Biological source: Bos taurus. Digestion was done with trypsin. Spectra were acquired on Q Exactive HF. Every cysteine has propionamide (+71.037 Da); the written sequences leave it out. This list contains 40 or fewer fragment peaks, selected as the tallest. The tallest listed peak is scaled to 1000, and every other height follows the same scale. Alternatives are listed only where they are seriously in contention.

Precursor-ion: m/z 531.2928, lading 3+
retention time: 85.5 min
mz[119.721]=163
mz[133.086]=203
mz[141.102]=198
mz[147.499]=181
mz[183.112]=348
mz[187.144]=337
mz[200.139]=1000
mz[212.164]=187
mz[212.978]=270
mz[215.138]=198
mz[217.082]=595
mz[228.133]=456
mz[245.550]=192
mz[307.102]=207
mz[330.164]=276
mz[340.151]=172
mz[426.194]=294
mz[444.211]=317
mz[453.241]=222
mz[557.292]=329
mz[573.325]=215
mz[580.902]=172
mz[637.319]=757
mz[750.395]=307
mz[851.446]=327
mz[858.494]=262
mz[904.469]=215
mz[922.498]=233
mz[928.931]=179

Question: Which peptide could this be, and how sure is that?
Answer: NLSEIIATIM(+15.99)ETLK - 99%

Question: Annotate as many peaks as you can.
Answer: 637.32 (y5), 750.40 (y6), 851.45 (y7), 922.50 (y8), 228.13 (b2), 444.21 (b4), 557.29 (b5), 573.33 (y5-CH4SO), 858.49 (y8-CH4SO), 904.47 (y8-H2O), 453.24 (y8-NH3++), 426.19 (b4-H2O), 200.14 (a2), 187.14 (int. TI-CO), 215.14 (int. TI), 217.08 (int. SE), 330.16 (int. LSE)